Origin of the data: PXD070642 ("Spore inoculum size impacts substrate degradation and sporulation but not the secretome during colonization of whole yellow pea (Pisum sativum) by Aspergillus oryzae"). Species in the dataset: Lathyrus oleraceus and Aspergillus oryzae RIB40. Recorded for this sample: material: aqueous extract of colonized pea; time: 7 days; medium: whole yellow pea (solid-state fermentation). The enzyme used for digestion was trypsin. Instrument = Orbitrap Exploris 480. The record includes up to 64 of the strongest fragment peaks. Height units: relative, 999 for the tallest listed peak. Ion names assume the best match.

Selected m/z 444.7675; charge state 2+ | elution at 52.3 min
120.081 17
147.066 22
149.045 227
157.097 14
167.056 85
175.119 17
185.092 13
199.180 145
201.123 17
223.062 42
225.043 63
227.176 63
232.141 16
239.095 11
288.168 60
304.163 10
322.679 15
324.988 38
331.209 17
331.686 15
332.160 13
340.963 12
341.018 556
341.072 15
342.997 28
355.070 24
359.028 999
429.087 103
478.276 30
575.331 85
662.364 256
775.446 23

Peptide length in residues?
The peptide has 8 residues.

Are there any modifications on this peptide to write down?
No.

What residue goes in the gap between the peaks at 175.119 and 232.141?
The observed gap, 57.022, agrees with the residue mass of glycine (G), 57.021.

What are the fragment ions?
y1 +R at 175.119, y2 +G at 232.141, y3 +V at 331.209, y4 +F at 478.276, y5 +P at 575.331, y5^2 at 288.168, y6 +S at 662.364, y6^2 at 331.686, y7 +I at 775.446, b2 +LI at 227.176, y6-18^2 at 322.679, a2 at 199.180, internal-FVG at 304.163, internal-SPF at 332.160, immonium F at 120.081

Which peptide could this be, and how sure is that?
  LISPFVGR	secure

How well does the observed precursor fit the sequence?
That is an error of -2.7 ppm, since the calculated m/z is 444.7687.

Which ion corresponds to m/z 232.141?
The ion at m/z 232.141 is y2, corresponding to the last 2 residues (GR), charge 1+.

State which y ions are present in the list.
y1, y2, y3, y4, y5, y6 and y7.

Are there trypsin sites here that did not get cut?
Missed cleavages: none.